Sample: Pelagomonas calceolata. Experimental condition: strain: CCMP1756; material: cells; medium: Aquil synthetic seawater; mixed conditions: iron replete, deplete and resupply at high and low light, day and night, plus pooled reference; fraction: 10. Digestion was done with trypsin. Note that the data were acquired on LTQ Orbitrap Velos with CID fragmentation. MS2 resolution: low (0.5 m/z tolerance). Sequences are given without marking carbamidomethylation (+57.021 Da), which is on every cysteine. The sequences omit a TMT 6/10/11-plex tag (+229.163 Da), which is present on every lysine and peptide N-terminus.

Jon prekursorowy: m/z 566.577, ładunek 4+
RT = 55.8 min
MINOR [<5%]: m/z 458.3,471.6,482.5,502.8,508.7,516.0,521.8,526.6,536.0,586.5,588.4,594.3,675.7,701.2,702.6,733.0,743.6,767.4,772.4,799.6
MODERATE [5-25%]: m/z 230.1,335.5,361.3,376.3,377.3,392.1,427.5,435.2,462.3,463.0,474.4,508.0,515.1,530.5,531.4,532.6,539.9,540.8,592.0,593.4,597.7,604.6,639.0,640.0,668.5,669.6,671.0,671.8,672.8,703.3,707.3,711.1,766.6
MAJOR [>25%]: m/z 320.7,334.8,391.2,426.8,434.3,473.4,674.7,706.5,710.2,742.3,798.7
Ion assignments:
  334.8 b4++
  376.3 y1+
  391.2 b5++
  426.8 b6++
  434.3 b2+
  435.2 b2+ iso1
  462.3 b7++
  473.4 y2+
  474.4 y2+ iso1
  531.4 b3+
  536.0 b8++
  539.9 y5++
  593.4 b9++
  597.7 y6++ or b12+++
  668.5 b4+
  671.0 y7++
  706.5 y8++
  742.3 y9++
  798.7 y10++
Likeliest peptide: GFPHLAAFDKM[+15.9949]TPK
Confidence in the match: 0.99
Alternatives: none
PTMs: oxidation on M11; Chemical formula: C97[13C]12H170N21[15N]3O25S; Monoisotopic mass: 2262.2803 Da; Explained intensity: 57%; Bonds covered: 10 of 13; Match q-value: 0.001; Measured neutral mass: 2262.279 Da; Order not shown by the fragments: G1-F2, K10-T12